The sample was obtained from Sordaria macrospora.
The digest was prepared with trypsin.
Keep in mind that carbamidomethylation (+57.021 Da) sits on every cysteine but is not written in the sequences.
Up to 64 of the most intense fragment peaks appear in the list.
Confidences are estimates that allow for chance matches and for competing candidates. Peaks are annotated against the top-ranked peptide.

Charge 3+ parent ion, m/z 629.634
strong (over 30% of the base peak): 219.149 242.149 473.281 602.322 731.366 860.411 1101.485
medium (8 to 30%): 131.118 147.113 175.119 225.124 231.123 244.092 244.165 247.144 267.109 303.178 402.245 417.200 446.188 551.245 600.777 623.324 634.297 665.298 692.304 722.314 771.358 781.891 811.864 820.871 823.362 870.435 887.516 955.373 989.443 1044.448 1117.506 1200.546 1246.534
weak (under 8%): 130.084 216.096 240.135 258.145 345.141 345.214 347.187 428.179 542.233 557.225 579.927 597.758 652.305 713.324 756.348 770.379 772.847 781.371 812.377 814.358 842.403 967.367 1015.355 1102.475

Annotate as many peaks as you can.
{"y1 +R": 175.12, "y2 +Q": 303.18, "y3 +V": 402.25, "y4 +A": 473.28, "y5 +E": 602.32, "y6 +E": 731.37, "y7 +E": 860.41, "y8 +E": 989.44, "y9 +Q": 1117.51, "y10 +E": 1246.53, "y11^2+ +H": 692.30, "y12^2+ +K": 756.35, "y13^2+ +E": 820.87, "b2 +FV": 247.14, "b6": 770.38, "y7-18": 842.40, "y13-18^2+": 811.86, "y13-17^2+": 812.38, "b5-18": 623.32, "a2": 219.15, "int(EK-18)": 240.14, "int(EK)": 258.15, "int(HE)": 267.11}

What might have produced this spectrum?
1) FVEKHEQEEEEAVQR (0.99)

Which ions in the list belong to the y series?
y1, y2, y3, y4, y5, y6, y7, y8, y9, y10, y11, y12 and y13.